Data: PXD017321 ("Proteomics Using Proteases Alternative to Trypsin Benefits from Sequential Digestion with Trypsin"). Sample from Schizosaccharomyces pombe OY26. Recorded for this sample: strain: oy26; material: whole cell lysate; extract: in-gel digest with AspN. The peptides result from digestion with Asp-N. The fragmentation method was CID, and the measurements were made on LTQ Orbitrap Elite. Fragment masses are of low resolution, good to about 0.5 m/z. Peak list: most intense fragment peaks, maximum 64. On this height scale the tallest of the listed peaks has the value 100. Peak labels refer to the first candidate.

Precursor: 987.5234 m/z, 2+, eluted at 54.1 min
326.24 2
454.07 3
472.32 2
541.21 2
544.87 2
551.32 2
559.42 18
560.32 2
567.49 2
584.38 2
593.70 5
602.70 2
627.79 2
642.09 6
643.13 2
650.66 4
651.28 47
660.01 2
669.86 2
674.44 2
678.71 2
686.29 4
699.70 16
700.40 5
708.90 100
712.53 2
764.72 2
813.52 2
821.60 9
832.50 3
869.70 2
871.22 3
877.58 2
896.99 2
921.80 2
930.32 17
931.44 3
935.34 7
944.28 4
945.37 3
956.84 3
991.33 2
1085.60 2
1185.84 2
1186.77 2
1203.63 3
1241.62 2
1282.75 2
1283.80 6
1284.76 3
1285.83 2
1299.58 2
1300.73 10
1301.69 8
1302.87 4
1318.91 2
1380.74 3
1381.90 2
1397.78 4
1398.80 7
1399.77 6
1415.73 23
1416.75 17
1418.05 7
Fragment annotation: 559.42 (y5), 930.32 (y16++), 584.38 (b5), 1185.84 (b10), 1300.73 (b11), 651.28 (b11++), 1415.73 (b12), 541.21 (y5-H2O), 1203.63 (y10-NH3), 454.07 (b4-NH3), 1282.75 (b11-H2O), 1283.80 (b11-NH3), 1397.78 (b12-H2O), 1398.80 (b12-NH3), 821.60 (b14++ or y14-H2O++), 560.32 (y5 isotope), 1284.76 (b11-NH3 isotope), 1301.69 (b11 isotope), 1399.77 (b12-NH3 isotope), 1416.75 (b12 isotope)
Call: DAKRLIGRKFDDPEVQS
Match confidence: 0.99
Monoisotopic mass: 1973.0330 Da
Matched intensity: 45%
Bond coverage: 5 of 16
Source protein: Probable heat shock protein ssa2 (ssa2, O59855)
Position in protein: 67-83
Taxon: Schizosaccharomyces pombe
Neutral mass: 1973.032 Da
Stretches of unproven order: A2-L5, I6-F10, P13-S17